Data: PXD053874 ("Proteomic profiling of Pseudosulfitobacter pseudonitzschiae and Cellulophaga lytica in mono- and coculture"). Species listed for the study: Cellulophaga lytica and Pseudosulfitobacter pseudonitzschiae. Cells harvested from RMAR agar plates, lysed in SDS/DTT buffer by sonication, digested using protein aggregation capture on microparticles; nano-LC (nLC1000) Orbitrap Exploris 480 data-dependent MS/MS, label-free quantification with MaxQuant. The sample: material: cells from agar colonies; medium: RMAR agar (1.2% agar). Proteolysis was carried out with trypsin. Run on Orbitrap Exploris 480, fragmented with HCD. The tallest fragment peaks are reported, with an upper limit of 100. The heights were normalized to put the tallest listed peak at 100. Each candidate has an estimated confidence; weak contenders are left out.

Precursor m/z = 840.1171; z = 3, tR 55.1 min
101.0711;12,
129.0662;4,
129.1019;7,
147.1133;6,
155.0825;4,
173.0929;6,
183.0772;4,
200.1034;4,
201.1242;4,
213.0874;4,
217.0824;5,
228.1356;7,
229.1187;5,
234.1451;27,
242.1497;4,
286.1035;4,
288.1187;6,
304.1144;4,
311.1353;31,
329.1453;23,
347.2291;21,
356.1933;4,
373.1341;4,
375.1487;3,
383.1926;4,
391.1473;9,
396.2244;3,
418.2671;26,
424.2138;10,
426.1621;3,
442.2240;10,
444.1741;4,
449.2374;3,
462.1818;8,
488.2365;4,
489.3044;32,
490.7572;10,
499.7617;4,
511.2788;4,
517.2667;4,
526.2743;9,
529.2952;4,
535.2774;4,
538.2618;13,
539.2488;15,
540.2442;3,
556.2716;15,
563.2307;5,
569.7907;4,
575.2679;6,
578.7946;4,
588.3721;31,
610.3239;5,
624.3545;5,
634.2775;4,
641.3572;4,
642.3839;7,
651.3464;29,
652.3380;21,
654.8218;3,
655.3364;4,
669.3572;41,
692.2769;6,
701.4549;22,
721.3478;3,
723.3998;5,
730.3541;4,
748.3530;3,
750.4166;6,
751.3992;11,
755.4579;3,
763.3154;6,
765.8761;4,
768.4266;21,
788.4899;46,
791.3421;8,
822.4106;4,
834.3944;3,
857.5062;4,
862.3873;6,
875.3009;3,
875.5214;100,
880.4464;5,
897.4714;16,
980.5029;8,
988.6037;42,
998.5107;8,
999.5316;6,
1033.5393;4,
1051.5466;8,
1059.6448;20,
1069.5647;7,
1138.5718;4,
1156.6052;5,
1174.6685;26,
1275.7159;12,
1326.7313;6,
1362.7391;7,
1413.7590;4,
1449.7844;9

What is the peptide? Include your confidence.
EAQLNIVETASSTDALSSLVAALSK (prob. 99%)

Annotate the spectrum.
imm Q (101.0711) | y(1)-H2O (129.1019) | y(1) (147.1133) | a(2) (173.0929) | b(2)-H2O (183.0772) | int. AQ (200.1034) | y(4)-NH3++ (201.1242) | int. TD (217.0824) | int. LN (228.1356) | int. VE (229.1187) | y(2) (234.1451) | int. QL (242.1497) | int. STD-H2O (286.1035) | int. TDA (288.1187) | int. STD (304.1144) | b(3)-H2O (311.1353) | b(3) (329.1453) | y(3) (347.2291) | int. QLN (356.1933) | int. STDA (375.1487) | int. SSTD (391.1473) | y(4) (418.2671) | b(4)-H2O (424.2138) | b(4) (442.2240) | y(5) (489.3044) | b(5)-H2O (538.2618) | b(5)-NH3 (539.2488) | b(5) (556.2716) | y(6) (588.3721) | b(6)-H2O (651.3464) | b(6)-NH3 (652.3380) | b(6) (669.3572) | y(7) (701.4549) | b(7)-H2O (750.4166) | b(7)-NH3 (751.3992) | b(7) (768.4266) | y(8) (788.4899) | y(9)-H2O (857.5062) | y(9) (875.5214) | b(8)-NH3 (880.4464) | b(8) (897.4714) | b(9)-H2O (980.5029) | y(10) (988.6037) | b(9) (998.5107) | b(10)-H2O (1051.5466) | y(11) (1059.6448) | b(10) (1069.5647) | b(11)-H2O (1138.5718) | y(12) (1174.6685) | y(13) (1275.7159) | y(14) (1362.7391) | y(15) (1449.7844)